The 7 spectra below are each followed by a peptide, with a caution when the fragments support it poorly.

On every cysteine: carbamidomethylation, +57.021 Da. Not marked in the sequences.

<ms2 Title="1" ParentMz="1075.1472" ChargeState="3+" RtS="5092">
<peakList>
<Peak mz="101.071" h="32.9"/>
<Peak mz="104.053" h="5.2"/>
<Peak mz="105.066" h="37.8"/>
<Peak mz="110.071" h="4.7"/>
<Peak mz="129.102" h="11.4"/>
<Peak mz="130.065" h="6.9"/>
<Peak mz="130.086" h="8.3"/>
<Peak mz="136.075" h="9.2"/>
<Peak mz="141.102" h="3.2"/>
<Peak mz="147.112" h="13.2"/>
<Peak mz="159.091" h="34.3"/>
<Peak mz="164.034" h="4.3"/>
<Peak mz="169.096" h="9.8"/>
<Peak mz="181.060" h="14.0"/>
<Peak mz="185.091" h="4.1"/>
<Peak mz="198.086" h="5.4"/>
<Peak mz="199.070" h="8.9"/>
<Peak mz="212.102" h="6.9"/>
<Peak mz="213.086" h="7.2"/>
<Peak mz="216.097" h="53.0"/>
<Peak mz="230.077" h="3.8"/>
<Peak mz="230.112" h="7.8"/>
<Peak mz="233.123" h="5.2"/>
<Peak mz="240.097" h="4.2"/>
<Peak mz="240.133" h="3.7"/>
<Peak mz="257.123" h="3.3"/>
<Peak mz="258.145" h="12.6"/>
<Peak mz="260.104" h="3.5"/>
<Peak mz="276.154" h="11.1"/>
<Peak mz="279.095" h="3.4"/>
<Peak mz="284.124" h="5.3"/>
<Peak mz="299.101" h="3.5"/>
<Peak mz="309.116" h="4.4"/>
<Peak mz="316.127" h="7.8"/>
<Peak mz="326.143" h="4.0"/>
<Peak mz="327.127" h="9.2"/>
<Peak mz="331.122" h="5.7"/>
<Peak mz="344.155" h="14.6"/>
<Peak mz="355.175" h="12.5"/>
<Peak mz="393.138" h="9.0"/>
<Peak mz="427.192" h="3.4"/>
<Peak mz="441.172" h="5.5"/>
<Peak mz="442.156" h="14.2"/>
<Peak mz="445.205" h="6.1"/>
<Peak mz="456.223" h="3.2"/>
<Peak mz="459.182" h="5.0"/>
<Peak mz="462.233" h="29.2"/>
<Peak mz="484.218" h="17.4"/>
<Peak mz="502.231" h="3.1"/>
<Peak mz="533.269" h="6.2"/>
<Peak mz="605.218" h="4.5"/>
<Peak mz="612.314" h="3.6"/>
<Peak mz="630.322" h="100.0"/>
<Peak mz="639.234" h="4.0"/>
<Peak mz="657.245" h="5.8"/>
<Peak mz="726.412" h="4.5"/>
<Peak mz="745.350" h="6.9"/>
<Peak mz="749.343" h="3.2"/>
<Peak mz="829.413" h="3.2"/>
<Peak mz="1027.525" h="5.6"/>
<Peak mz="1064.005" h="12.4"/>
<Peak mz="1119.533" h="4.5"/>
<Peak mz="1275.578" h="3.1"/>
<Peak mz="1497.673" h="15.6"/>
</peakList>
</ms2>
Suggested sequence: SQQTNDYMQPEEDWDRDLLLDPAWEK selected as M+1 (prob. 55%); alternatively SQQTNDYMQ(+0.98)PEEDWDRDLLLDPAWEK (prob. 30%)
Fragment assignments under the best match: y5 at 630.322; b2 at 216.097; immonium W at 159.091; immonium Q at 101.071; y3 at 462.233; int(PAWE) at 484.218; b3 at 344.155; y1 at 147.112; y2-H2O at 258.145; int(PAW) at 355.175; y17++ at 1064.005; y1-H2O at 129.102; y2 at 276.154; int(PA) at 169.096; immonium Y at 136.075; b3-NH3 at 327.127; int(NDY) at 393.138; b2-NH3 at 199.070; y1-NH3 at 130.086; int(QT) at 230.112; int(WE) at 316.127; int(DP) at 213.086; y6 at 745.350; int(QT-H2O) at 212.102; y4 at 533.269; b4 at 445.205; b6-NH3 at 657.245; int(TND) at 331.122; b2-H2O at 198.086; int(DPA) at 284.124; immonium M at 104.053; int(QTND) at 459.182; int(DP-CO) at 185.091; b3-H2O at 326.143; int(ND) at 230.077; y5-H2O at 612.314; int(MQ) at 260.104; b4-H2O at 427.192; int(DY) at 279.095; int(QQ) at 257.123; int(PA-CO) at 141.102

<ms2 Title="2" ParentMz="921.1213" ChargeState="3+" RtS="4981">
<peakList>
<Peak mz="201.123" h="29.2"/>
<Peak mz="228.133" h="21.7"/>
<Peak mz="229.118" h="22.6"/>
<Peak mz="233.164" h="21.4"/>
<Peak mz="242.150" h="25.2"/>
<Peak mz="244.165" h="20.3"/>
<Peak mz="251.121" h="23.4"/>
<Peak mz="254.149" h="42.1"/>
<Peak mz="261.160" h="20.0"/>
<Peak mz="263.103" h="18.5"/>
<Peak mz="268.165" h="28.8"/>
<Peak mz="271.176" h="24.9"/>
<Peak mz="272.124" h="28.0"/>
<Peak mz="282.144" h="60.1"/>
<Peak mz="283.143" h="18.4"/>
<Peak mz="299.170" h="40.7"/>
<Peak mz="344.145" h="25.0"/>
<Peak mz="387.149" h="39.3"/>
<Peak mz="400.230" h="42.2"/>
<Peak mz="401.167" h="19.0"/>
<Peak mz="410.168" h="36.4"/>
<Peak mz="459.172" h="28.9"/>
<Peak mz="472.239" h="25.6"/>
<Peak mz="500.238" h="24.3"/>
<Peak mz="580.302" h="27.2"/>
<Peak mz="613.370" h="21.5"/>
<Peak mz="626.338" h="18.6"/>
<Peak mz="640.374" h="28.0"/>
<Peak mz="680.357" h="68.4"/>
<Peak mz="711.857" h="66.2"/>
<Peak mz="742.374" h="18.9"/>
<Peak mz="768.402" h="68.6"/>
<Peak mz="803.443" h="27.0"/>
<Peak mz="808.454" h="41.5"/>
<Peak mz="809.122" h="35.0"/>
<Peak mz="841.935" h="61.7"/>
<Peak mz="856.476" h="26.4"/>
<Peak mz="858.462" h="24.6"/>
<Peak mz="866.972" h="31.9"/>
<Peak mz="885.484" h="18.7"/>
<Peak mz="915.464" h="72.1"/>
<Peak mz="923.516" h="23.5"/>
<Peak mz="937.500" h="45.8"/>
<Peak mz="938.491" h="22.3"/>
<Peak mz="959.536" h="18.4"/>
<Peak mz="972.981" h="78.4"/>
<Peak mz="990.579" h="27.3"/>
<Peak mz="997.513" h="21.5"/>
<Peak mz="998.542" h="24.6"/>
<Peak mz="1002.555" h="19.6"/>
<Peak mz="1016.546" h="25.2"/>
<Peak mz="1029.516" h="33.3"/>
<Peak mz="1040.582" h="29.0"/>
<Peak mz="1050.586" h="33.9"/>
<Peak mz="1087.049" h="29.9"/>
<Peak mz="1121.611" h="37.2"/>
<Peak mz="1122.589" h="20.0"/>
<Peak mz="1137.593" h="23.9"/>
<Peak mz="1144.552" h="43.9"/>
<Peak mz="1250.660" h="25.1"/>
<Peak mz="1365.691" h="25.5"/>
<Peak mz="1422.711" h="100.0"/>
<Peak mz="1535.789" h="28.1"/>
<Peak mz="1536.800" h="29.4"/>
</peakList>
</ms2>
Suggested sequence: (+42.01)-M(+15.99)KGVDDLDFFIGDEAIEKPTYATK (prob. 60%); alternatively M(+15.99)K(+42.01)GVDDLDFFIGDEAIEKPTYATK (prob. 30%)
Fragment assignments under the best match: y13 at 1422.711; y17++ at 972.981; y16++ at 915.464; y14++ at 768.402; y6 at 680.357; y13++ at 711.857; y15++ at 841.935; y8 at 937.500; y20++ at 1144.552; b2-CH4SO at 254.149; y7 at 808.454; int(GVDD) at 387.149; y10 at 1121.611; int(DFF) at 410.168; y9 at 1050.586; y18++ at 1029.516; y19++ at 1087.049; y14 iso1 at 1536.800; int(DL-CO) at 201.123; int(DDLD) at 459.172; y14 at 1535.789; int(GVD) at 272.124; y12 at 1365.691; y11 at 1250.660; int(DDL) at 344.145; int(DL) at 229.118; int(FI-CO) at 233.164; int(FI) at 261.160; int(DF) at 263.103

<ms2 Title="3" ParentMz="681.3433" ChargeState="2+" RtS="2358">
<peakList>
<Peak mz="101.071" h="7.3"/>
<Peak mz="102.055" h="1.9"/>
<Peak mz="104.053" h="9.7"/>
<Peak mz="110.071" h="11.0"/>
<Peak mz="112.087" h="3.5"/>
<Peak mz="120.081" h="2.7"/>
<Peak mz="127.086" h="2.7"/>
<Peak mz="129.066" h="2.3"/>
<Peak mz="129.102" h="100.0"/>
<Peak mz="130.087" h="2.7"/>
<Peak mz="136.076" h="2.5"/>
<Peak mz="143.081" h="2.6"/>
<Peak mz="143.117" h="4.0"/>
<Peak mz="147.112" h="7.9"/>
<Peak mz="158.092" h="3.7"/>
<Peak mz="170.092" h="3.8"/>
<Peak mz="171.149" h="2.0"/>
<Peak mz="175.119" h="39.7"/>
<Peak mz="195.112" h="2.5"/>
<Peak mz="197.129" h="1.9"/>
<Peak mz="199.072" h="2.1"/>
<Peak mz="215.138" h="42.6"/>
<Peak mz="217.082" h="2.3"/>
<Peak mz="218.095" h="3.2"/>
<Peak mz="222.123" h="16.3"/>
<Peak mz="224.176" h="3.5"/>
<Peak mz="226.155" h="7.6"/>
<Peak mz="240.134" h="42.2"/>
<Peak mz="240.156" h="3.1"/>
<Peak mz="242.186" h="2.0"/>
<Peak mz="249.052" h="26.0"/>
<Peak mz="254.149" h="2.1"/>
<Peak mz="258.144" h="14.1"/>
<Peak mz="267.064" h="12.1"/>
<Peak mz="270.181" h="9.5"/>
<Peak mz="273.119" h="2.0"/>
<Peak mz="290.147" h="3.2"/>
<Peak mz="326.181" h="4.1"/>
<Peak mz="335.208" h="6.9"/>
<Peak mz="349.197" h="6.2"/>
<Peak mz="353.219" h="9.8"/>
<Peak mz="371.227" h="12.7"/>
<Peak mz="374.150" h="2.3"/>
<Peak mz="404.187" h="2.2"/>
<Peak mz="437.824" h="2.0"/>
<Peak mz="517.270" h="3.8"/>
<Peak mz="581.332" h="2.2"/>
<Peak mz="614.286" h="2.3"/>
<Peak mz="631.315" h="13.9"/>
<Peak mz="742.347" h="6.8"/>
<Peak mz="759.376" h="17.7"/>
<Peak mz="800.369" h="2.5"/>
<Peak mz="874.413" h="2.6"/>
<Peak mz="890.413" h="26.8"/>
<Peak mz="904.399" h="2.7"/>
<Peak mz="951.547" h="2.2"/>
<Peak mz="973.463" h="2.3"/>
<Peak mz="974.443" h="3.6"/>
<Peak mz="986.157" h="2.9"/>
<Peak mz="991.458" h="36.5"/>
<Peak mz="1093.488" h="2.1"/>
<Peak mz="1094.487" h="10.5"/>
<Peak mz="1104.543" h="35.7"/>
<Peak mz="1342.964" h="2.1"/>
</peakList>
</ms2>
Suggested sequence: EKLTMQNLNDR (prob. 70%); alternatively EKITMQNLNDR (prob. 30%)
Fragment assignments under the best match: int(LT) at 215.138; b2-H2O at 240.134; y1 at 175.119; y8 at 991.458; y9 at 1104.543; y7 at 890.413; y6 at 759.376; b2 at 258.144; y5 at 631.315; b3 at 371.227; b3-H2O at 353.219; immonium M at 104.053; immonium Q at 101.071; y6-NH3 at 742.347; y4 at 517.270; y1-NH3 at 158.092; y8-NH3 at 974.443; immonium R-NH3 at 112.087; y2 at 290.147; int(MQN) at 374.150; y5-NH3 at 614.286; y3 at 404.187; int(KL) at 242.186; y2-NH3 at 273.119; a1 at 102.055; int(LT-H2O) at 197.129

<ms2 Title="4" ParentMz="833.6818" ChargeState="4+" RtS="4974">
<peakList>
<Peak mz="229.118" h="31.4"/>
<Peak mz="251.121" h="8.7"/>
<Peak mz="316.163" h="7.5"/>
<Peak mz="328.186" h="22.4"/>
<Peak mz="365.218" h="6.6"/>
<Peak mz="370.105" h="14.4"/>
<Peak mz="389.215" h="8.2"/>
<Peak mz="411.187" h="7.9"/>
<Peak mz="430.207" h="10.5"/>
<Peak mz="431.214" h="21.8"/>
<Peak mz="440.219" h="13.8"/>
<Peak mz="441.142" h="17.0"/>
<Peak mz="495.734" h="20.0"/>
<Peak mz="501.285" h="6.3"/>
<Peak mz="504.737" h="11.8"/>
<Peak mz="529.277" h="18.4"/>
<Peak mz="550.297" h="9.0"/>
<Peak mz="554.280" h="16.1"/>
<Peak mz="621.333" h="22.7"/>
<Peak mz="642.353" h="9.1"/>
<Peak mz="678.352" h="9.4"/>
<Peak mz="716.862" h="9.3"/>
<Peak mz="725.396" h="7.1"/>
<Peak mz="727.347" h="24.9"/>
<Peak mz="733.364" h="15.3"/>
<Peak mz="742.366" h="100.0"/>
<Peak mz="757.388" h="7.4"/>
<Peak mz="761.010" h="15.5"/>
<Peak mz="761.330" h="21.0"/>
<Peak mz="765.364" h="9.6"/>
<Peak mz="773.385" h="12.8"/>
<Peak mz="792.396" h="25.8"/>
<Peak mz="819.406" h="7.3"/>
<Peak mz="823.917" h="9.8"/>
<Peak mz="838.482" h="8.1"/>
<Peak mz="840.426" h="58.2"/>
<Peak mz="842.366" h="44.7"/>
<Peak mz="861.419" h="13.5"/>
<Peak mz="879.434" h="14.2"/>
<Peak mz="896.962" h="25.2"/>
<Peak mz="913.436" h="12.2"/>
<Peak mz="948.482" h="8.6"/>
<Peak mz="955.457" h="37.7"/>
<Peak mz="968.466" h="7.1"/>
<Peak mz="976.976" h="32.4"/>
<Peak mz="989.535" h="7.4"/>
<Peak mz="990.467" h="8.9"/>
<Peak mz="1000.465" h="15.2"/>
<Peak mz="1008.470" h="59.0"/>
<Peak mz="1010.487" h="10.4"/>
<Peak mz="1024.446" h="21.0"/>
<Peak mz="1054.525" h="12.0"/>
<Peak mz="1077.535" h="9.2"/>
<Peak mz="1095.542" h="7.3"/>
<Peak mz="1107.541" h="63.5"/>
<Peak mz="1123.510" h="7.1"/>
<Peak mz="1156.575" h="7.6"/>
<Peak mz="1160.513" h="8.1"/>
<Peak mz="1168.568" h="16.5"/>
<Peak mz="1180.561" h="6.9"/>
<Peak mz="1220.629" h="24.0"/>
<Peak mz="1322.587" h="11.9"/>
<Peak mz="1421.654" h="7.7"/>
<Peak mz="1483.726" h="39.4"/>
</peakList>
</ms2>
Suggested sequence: YRHIADLAGNSEVILPVPAFNVIN(+0.98)GGSHAGNK (prob. 90%)
Fragment assignments: y15++ at 742.366; y17++ at 840.426; y9 at 842.366; y15 at 1483.726; y10 at 955.457; b3++ at 229.118; y18++ at 896.962; y8 at 727.347; int(VIN(+0.98)) at 328.186; int(PAFNV) at 529.277; y12 at 1168.568; y15-H2O++ at 733.364; y11 at 1054.525; int(PAFN) at 430.207; y4 at 389.215; int(PAF) at 316.163; int(PVPA) at 365.218

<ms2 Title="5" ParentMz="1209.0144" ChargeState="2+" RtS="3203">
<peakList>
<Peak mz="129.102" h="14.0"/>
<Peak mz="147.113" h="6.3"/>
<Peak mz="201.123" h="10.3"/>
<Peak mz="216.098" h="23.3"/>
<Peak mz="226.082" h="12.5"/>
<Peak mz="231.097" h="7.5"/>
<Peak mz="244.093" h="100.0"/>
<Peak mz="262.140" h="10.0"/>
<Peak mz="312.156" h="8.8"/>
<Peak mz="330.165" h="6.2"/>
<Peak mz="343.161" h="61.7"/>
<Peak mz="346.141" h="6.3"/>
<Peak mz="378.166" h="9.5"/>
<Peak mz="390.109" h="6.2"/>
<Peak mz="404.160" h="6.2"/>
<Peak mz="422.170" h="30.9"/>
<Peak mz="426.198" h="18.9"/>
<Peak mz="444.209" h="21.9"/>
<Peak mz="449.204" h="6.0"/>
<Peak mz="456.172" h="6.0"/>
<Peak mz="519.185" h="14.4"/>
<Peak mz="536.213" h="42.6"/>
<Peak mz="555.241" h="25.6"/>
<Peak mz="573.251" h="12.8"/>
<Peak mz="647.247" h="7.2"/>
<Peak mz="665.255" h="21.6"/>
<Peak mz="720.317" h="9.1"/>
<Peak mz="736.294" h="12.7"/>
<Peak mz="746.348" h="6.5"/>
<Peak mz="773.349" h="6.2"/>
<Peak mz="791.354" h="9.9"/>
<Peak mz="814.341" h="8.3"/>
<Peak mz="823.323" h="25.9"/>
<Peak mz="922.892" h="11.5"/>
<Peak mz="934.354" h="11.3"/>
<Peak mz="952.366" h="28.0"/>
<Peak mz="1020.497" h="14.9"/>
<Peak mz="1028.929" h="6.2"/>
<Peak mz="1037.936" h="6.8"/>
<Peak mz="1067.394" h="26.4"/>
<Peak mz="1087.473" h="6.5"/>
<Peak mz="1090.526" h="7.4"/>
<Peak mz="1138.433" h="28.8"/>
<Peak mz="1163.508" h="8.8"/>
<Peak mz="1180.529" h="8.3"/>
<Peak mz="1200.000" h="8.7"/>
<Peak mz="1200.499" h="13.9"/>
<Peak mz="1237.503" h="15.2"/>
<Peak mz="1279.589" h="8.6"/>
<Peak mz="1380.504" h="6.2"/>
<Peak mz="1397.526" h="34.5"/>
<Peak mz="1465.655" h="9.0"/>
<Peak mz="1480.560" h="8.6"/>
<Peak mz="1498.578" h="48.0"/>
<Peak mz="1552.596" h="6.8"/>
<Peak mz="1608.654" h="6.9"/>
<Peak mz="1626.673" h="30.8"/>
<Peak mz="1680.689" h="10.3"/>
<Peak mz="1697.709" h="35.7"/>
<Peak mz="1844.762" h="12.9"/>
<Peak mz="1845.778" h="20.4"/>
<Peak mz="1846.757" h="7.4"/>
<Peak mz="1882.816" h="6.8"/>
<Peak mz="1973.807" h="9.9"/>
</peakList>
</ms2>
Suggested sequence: NEVTEFAKTCVADESAENCDK (prob. 99%)
Fragment assignments: b2 at 244.093; b3 at 343.161; y13 at 1498.578; y4 at 536.213; y15 at 1697.709; y12 at 1397.526; y3 at 422.170; y14 at 1626.673; y10 at 1138.433; y8 at 952.366; y9 at 1067.394; y7 at 823.323; b5-H2O at 555.241; a2 at 216.098; b4 at 444.209; y5 at 665.255; y16 iso1 at 1845.778; b4-H2O at 426.198; y11 at 1237.503; b9 at 1020.497; y4-NH3 at 519.185; y1-H2O at 129.102; precursor-NH3++ at 1200.499; y16 at 1844.762; b5 at 573.251; y6 at 736.294; b2-H2O at 226.082; y16++ at 922.892; y8-H2O at 934.354; int(VT) at 201.123; y15-NH3 at 1680.689; y2 at 262.140; y17 at 1973.807; b7 at 791.354; int(TEF) at 378.166; b6 at 720.317; b13 at 1465.655; b10-NH3 at 1163.508; int(EVT-H2O) at 312.156; precursor-H2O++ at 1200.000; y13-H2O at 1480.560; b11 at 1279.589; b10 at 1180.529; int(TE) at 231.097; y5-H2O at 647.247; y14-H2O at 1608.654; y18++ at 1037.936; y19++ at 1087.473; y1 at 147.113; int(NCD) at 390.109; y12-NH3 at 1380.504; b7-H2O at 773.349; int(EVT) at 330.165; y3-H2O at 404.160; y18-H2O++ at 1028.929; int(TEFA) at 449.204

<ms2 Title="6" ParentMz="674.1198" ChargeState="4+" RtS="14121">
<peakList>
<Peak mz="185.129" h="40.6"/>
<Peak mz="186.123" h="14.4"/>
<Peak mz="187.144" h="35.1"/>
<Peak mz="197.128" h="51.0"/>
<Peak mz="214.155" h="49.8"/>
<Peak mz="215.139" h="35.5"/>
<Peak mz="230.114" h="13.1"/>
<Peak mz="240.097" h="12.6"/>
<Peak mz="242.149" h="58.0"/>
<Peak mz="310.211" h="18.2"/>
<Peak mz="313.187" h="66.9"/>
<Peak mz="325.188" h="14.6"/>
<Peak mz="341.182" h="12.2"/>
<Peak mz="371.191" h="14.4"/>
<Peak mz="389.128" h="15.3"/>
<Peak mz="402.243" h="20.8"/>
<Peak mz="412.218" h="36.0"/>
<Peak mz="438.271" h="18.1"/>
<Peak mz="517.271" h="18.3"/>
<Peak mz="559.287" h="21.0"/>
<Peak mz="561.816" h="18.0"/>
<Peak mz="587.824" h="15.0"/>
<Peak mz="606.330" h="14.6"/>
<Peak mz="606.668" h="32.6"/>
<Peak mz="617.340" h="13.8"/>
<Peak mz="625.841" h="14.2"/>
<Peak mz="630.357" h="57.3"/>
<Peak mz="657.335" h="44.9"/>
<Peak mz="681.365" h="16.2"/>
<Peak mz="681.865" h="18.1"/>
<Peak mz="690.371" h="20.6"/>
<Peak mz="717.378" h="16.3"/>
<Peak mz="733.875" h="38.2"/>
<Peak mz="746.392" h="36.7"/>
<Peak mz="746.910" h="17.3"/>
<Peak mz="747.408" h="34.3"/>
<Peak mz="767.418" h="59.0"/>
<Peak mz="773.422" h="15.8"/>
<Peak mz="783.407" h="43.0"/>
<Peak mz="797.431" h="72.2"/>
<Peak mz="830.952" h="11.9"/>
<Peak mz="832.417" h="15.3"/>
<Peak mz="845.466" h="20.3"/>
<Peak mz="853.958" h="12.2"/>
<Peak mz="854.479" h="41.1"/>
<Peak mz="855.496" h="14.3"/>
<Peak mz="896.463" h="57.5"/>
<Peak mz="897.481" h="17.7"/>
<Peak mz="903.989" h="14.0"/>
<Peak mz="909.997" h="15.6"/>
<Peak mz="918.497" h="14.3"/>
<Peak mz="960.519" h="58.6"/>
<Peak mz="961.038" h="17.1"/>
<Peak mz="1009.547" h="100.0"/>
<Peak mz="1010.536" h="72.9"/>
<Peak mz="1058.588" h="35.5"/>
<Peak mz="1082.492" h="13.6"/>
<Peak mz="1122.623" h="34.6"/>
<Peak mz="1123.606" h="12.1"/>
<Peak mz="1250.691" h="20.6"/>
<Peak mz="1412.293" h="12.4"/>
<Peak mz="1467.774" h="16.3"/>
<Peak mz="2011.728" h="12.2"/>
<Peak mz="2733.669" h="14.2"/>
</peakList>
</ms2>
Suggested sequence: (+42.01)-RSSSSKLAQLTLEQILEHLDNLR (prob. 99%)
Fragment assignments: y8 at 1009.547; y13++ at 797.431; int(LAQ) at 313.187; y6 at 767.418; y7 at 896.463; y5 at 630.357; b6-H2O at 657.335; y9 at 1122.623; y3 at 402.243; y11++ at 690.371; y10 at 1250.691; y14-NH3++ at 845.466; y4 at 517.271; y11-NH3++ at 681.865; y9++ at 561.816; y12++ at 746.910; y11-H2O++ at 681.365; int(LEQ) at 371.191; y10++ at 625.841; y10-NH3++ at 617.340

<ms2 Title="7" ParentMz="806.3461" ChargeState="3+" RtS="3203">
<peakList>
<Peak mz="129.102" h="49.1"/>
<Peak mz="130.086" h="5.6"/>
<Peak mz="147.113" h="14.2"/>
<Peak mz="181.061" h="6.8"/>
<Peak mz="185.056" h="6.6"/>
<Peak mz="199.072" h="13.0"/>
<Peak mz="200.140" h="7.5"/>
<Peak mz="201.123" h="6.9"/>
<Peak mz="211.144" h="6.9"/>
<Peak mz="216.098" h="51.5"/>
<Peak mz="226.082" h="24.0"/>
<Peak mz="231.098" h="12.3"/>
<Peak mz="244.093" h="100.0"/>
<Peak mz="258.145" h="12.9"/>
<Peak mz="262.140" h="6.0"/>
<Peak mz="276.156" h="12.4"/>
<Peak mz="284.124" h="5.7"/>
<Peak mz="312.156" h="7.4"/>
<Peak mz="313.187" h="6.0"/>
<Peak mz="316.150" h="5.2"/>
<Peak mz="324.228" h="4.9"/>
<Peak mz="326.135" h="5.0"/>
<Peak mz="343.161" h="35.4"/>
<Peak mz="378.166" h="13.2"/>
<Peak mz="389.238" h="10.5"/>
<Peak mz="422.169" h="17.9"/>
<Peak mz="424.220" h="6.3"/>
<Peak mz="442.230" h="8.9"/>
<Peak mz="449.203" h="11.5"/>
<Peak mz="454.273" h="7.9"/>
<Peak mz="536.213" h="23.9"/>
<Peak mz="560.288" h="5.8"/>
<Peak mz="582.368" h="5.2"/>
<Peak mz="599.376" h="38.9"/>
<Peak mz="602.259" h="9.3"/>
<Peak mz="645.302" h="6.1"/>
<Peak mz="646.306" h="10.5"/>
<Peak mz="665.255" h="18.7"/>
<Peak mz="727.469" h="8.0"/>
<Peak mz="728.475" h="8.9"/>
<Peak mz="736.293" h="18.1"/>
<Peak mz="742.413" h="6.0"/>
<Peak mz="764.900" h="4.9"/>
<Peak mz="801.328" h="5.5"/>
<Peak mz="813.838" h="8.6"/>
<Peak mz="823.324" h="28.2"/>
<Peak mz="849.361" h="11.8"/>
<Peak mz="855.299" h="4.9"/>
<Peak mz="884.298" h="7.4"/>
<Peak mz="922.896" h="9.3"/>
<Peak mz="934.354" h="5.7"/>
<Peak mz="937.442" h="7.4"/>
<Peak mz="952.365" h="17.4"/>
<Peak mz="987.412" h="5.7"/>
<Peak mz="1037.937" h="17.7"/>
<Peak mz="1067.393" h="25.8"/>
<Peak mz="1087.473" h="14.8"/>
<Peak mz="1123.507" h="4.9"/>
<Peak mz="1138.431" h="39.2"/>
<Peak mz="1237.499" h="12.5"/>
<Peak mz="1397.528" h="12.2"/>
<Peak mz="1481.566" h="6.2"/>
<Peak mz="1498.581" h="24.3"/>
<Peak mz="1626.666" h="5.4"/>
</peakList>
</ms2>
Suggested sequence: NEVTEFAKTCVADESAENCDK (prob. 99%)
Fragment assignments: b2 at 244.093; a2 at 216.098; y1-H2O at 129.102; y10 at 1138.431; b3 at 343.161; y7 at 823.324; y9 at 1067.393; y13 at 1498.581; b2-H2O at 226.082; y4 at 536.213; y5 at 665.255; y6 at 736.293; y3 at 422.169; y18++ at 1037.937; y8 at 952.365; y19++ at 1087.473; y1 at 147.113; int(TEF) at 378.166; y11 at 1237.499; int(TE) at 231.098; y12 at 1397.528; y15++ at 849.361; int(TEFA) at 449.203; y16++ at 922.896; y14++ at 813.838; int(AK) at 200.140; int(VT) at 201.123; y2 at 262.140; y8-H2O at 934.354; y17++ at 987.412; y1-NH3 at 130.086; y14 at 1626.666; b3-NH3 at 326.135

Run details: organism=Homo sapiens. The experiment used HCD for fragmentation.